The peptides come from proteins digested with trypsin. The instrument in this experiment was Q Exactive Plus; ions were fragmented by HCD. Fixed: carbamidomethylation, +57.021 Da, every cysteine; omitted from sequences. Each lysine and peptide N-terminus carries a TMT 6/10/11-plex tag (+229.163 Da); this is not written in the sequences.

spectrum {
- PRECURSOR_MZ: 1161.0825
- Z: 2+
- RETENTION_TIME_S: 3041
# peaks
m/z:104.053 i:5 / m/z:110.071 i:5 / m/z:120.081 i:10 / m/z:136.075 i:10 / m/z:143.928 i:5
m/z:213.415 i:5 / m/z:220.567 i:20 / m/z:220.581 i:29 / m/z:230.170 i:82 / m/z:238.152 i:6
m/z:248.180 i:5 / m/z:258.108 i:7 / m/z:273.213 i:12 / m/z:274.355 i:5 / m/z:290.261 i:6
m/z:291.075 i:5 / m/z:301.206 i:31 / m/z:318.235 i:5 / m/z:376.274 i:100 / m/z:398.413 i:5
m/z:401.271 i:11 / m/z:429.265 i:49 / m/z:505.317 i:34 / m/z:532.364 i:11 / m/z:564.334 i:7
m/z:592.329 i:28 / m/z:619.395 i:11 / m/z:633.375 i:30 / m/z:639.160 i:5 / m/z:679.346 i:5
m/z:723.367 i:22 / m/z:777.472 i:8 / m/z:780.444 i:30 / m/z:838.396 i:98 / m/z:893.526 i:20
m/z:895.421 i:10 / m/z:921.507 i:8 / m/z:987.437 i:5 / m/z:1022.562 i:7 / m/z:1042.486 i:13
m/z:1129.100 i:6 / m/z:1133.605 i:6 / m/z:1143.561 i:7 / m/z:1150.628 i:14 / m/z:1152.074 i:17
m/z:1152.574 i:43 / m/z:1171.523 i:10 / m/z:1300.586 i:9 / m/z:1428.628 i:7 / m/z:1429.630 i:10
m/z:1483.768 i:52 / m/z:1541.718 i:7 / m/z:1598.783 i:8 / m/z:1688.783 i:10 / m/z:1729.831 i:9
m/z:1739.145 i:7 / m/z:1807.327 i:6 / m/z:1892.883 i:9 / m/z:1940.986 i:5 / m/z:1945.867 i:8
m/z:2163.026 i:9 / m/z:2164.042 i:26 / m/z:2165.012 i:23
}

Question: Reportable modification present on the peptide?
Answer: No modification to report.

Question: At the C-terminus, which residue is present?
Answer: It is lysine (K).

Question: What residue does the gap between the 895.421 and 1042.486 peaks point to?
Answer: Delta = 147.065; match: phenylalanine (F) (residue mass 147.068).

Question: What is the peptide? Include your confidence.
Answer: AQYMDGFEQELFQEK, 99%

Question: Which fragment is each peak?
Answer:
* 104.05 = immonium M
* 120.08 = immonium F
* 136.08 = immonium Y
* 230.17 = intact tag
* 258.11 = internal EQ
* 273.21 = a1
* 301.21 = b1
* 376.27 = y1
* 401.27 = a2
* 429.27 = b2
* 505.32 = y2
* 564.33 = a3
* 592.33 = b3
* 633.38 = y3
* 723.37 = b4
* 780.44 = y4
* 838.40 = b5
* 893.53 = y5
* 895.42 = b6
* 1022.56 = y6
* 1042.49 = b7
* 1133.61 = y7-NH3
* 1150.63 = y7
* 1152.07 = precursor-H2O(2+)
* 1152.57 = precursor-NH3(2+)
* 1171.52 = b8
* 1428.63 = b10
* 1429.63 = b10+i
* 1483.77 = y10
* 1541.72 = b11
* 1598.78 = y11
* 1688.78 = b12
* 1729.83 = y12
* 1892.88 = y13
* 1945.87 = b14

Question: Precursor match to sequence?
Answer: +2.3 ppm, based on a calculated m/z of 1161.0798.

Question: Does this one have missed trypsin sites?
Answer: No missed cleavages.

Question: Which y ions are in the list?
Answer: y1, y2, y3, y4, y5, y6, y7, y10, y11, y12 and y13.